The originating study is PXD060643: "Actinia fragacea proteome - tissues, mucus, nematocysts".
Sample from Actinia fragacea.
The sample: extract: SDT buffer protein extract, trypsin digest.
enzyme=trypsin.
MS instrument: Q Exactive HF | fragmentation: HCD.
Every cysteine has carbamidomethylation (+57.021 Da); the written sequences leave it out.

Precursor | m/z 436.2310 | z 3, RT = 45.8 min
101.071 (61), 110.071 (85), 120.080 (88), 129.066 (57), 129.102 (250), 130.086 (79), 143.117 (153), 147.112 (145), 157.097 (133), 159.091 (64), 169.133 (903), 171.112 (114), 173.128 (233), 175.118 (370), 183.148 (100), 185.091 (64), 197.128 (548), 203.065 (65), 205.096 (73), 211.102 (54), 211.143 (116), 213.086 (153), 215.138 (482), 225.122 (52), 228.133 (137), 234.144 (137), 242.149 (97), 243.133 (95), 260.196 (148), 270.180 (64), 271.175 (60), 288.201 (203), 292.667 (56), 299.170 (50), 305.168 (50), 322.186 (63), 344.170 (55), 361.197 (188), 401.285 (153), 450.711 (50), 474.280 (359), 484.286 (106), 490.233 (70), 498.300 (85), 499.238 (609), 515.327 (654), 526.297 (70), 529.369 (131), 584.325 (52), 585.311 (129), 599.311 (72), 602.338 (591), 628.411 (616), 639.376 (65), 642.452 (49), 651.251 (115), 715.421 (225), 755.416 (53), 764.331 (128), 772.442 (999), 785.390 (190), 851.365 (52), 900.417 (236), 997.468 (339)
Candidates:
1. LPVPDWDHLSK (firm, 99%)
Modified residues: none
Molecular formula: C61H91N15O17
Calculated mass: 1305.6717 Da
Explained intensity: 22%
Backbone bonds with an ion: 8 of 10
Protein match: LOW QUALITY PROTEIN: dynein beta chain, ciliary-like (LOC116291215, A0A6P8HER0)
Position in protein: 2740-2750
Measured neutral mass: 1305.671 Da
Order not fixed by the main ion series: L1-P2, H8-L9
Peak assignments: y1 (147.112), y2 (234.144), y4 (484.286), y5 (599.311), y6 (785.390), y7 (900.417), y7^2 (450.711), y8 (997.468), y8^2 (499.238), b2 (211.143), y1-H2O (129.102), y1-NH3 (130.086), y8-H2O^2 (490.233), a2 (183.148), H immonium (110.071), W immonium (159.091)